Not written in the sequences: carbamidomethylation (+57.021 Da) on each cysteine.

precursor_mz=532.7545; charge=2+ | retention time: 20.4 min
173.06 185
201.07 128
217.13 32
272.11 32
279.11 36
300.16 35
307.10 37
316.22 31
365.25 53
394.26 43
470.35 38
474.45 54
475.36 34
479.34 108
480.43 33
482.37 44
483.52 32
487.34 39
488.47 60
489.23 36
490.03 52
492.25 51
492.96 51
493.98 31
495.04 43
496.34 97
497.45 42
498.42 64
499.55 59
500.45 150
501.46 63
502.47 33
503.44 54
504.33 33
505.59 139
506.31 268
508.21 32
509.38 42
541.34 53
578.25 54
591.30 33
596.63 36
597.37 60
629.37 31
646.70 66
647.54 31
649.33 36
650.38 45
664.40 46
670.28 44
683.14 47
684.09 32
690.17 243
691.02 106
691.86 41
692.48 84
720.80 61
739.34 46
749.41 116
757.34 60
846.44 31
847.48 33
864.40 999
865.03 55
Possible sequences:
  TVDGNVNSMK (0.99)
Modified residues: none
Chemical formula: C42H73N13O17S
Theoretical neutral mass: 1063.4968 Da
Mass error: -2.2 ppm
Intensity explained: 38%
Bond coverage: 6 of 9
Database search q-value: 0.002
From protein: Bridge-like lipid transfer protein family member 1 (Bltp1, A2AAE1)
Position in protein: 1189-1198
Taxon: Mus musculus
Residues whose order the peaks leave open: T1-V2, S8-K10
Fragment assignments:
- a2, 173.06
- b2, 201.07
- b3, 316.22
- y3, 365.25
- y4, 479.34
- y4 M+1, 480.43
- b5, 487.34
- y5, 578.25
- y6, 692.48
- y7, 749.41
- y8-H2O, 846.44
- y8, 864.40

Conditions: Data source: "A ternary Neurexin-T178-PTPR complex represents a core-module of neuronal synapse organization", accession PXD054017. Organisms in this study: Mus musculus and Rattus norvegicus. Recorded for this sample: material: brain membrane fraction; genotype: NRX3 knockout; treatment: affinity purification with anti-NRX3; method: Orbitrap Elite, CID top10. enzyme=trypsin. Frag. method: CID. Expect fragment mass errors of up to 0.5 m/z.